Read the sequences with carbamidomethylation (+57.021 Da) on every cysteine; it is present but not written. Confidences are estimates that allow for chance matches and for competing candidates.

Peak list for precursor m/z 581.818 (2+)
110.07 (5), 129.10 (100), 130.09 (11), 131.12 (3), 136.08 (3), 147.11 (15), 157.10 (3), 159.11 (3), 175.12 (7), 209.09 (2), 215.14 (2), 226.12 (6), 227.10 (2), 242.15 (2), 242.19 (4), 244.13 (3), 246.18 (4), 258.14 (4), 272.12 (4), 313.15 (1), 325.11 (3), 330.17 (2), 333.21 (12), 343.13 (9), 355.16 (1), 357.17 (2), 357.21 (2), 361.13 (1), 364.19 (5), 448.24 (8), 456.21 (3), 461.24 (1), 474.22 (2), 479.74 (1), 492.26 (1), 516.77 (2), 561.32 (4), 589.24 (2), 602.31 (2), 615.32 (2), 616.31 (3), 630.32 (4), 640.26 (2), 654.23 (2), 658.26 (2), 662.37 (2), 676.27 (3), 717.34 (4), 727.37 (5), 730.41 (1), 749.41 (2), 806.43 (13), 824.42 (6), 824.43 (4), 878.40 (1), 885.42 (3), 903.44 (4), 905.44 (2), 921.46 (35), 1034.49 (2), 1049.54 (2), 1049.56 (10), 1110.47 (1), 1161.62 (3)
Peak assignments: 129.10 -> y_1-H2O | 130.09 -> y_1-NH3 | 147.11 -> y_1 | 242.19 -> b_2 | 246.18 -> y_2 | 330.17 -> internal-TID | 333.21 -> y_3 | 357.21 -> b_3 | 448.24 -> y_4 | 516.77 -> y_10-NH3++ | 561.32 -> y_5 | 602.31 -> b_6 | 662.37 -> y_6 | 749.41 -> y_7 | 806.43 -> y_8 | 903.44 -> y_9-H2O | 921.46 -> y_9 | 1049.54 -> y_10
First choice: IKDGSTIDSVK (0.99)
Theoretical neutral mass: 1161.6241 Da
Explained intensity: 61%
Backbone bonds with an ion: 10 of 10
Organism: Mus musculus
Neutral mass: 1161.621 Da
Order not fixed by the main ion series: none

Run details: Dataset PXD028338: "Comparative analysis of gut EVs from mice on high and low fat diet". Species: Mus musculus. Recorded for this sample: material: small intestine-derived extracellular vesicles; treatment: high-fat diet; extract: ultracentrifugation and sucrose cushion EV pellet. Digestion was done with trypsin. Which instrument? Q Exactive HF.